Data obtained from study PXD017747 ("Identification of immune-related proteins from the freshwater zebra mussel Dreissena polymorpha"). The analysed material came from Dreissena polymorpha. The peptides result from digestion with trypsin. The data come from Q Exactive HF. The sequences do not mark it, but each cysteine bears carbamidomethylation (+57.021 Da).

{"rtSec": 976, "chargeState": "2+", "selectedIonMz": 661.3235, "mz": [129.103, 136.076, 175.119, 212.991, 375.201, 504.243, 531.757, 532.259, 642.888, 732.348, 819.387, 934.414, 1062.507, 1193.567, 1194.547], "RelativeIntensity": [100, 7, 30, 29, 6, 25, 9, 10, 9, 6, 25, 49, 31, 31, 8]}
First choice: KMKDSLDEAER, very high, 99%
PTMs: none; Precursor error: -1.5 ppm; Intensity explained: 51%; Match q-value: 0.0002; From protein: Calreticulin (DPMN_030533, A0A9D4RI67); Taxon: Dreissena polymorpha; Order not shown by the fragments: K1-M2, L6-D7, A9-E10
Annotation: 175.119 (y1); 375.201 (y3); 504.243 (y4); 732.348 (y6); 819.387 (y7); 934.414 (y8); 1062.507 (y9); 531.757 (y9++); 532.259 (y9++ M+1)